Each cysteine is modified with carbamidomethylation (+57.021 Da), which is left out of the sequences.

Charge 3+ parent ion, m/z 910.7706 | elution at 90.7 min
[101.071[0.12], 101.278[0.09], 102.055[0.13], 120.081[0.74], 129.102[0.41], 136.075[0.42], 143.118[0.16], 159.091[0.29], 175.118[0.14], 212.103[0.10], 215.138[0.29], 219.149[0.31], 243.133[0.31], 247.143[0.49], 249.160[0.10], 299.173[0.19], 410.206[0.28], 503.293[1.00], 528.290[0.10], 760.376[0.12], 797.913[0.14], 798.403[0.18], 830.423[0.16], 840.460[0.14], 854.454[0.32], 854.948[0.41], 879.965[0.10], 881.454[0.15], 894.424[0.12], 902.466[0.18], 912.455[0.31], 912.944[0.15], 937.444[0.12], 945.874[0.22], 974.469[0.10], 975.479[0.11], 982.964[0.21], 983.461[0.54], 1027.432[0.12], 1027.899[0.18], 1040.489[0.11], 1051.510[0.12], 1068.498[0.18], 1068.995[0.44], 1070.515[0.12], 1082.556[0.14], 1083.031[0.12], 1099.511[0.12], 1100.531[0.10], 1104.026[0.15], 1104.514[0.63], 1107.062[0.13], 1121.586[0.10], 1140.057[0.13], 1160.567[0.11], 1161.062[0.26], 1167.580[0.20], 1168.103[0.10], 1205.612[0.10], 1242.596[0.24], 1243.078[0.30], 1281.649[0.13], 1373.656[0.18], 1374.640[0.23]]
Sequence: VFYLAGNPDIEHPETMQ[+0.9840]QQQQQK - 20%; alternatively VFYLAGNPDIEHPETMQQ[+0.9840]QQQQK - 20%; alternatively VFYLAGNPDIEHPETMQQQ[+0.9840]QQQK - 15%; alternatively VFYLAGNPDIEHPETMQQQQQQ[+0.9840]K - 10%
Observed mass: 2729.290 Da
Fragment ions, taking the likeliest candidate:
y11	1374.640
y16 2+	983.461
y17 2+	1040.489
y18 2+	1068.995
y19 2+	1104.514
y20 2+	1161.062
y21 2+	1242.596
b2	247.143
b3	410.206
b19 2+	1100.531
y1-H2O	129.102
y16-H2O 2+	974.469
a2	219.149
Q immonium	101.071
E immonium	102.055
F immonium	120.081
Y immonium	136.075

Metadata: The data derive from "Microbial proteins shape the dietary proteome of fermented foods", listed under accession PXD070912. Conditions of this sample: material: tempeh; extract: SDS lysate, S-Trap tryptic peptides. The digestion used trypsin. Acquisition details: instrument Orbitrap Exploris 480, fragmentation HCD.